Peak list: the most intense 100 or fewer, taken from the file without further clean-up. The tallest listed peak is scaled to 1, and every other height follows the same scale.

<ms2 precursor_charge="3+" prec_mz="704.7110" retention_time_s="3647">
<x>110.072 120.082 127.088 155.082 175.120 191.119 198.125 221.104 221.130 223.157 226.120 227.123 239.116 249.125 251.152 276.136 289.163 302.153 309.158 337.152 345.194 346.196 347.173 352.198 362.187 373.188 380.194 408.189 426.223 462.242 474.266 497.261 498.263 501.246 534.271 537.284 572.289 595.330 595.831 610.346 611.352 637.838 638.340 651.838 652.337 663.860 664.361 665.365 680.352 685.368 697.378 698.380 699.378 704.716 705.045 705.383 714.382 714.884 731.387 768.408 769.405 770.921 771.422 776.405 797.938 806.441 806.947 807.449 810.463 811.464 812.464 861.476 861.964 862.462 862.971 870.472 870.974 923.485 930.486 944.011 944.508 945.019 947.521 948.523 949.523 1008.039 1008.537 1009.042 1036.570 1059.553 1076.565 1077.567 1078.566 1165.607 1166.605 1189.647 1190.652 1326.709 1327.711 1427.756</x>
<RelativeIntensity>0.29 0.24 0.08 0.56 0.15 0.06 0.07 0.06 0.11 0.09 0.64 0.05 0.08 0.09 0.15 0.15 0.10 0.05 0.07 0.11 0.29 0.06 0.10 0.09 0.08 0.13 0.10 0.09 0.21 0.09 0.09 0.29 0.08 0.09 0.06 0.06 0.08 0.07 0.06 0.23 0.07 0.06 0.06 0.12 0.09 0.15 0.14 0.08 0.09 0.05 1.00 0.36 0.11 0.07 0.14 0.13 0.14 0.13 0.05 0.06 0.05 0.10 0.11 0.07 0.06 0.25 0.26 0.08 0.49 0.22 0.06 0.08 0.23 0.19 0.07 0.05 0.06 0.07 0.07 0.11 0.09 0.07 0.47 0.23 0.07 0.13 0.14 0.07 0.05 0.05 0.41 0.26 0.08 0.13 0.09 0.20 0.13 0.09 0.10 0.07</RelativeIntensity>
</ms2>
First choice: PGAFQALTHLEHLSLAHNR [very high, 99%]
PTMs: none
Molecular formula: C94H146N30O26
Explained intensity: 92%
Cleavages seen: 18 of 18
Protein match: Transforming growth factor beta activator LRRC32 (LRRC32, Q14392)
Residues: 90-108
Order not shown by the fragments: none
Annotated peaks:
y1: 175.120
y2: 289.163
y3: 426.223
y4: 497.261
y5: 610.346
y6: 697.378
y7: 810.463
y8: 947.521
y8 2+: 474.266
y9: 1076.565
y10: 1189.647
y10 2+: 595.330
y11: 1326.709
y11 2+: 663.860
y12: 1427.756
y12 2+: 714.382
y13 2+: 770.921
y14 2+: 806.441
y15 2+: 870.472
y16 2+: 944.011
y18 2+: 1008.039
b2: 155.082
b3: 226.120
b4: 373.188
b5: 501.246
b6: 572.289
b7: 685.368
b9: 923.485
b9 2+: 462.242
b10: 1036.570
b11: 1165.607
b12 2+: 651.838
y6-NH3: 680.352
y8-NH3: 930.486
y14-NH3 2+: 797.938
y15-H2O 2+: 861.476
y15-NH3 2+: 861.964
b8-H2O: 768.408
a2: 127.088
a3: 198.125
a4: 345.194
precursor 3+: 704.716
internal TH-H2O: 221.104
internal HL-CO: 223.157
internal TH: 239.116
internal HL: 251.152
internal FQ: 276.136
internal AFQ: 347.173
internal LTH: 352.198
internal HLE: 380.194
imm. H: 110.072
imm. F: 120.082
b3 iso1: 227.123
a4 iso1: 346.196
y4 iso1: 498.263
y10 2+ iso1: 595.831
y5 iso1: 611.352
b12 2+ iso1: 652.337
y11 2+ iso1: 664.361
y6 iso1: 698.380
y6 iso2: 699.378
precursor 3+ iso1: 705.045
precursor 3+ iso2: 705.383
y12 2+ iso1: 714.884
b8-H2O iso1: 769.405
y13 2+ iso1: 771.422
y14 2+ iso1: 806.947
y14 2+ iso2: 807.449
y7 iso1: 811.464
y7 iso2: 812.464
y15-NH3 2+ iso1: 862.462
y15-NH3 2+ iso2: 862.971
y15 2+ iso1: 870.974
y16 2+ iso1: 944.508
y8 iso1: 948.523
y8 iso2: 949.523
y18 2+ iso1: 1008.537
y18 2+ iso2: 1009.042
y9 iso1: 1077.567
y9 iso2: 1078.566
b11 iso1: 1166.605
y10 iso1: 1190.652
y11 iso1: 1327.711

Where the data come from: Sampled organism(s): Homo sapiens. How were the ions fragmented? By HCD.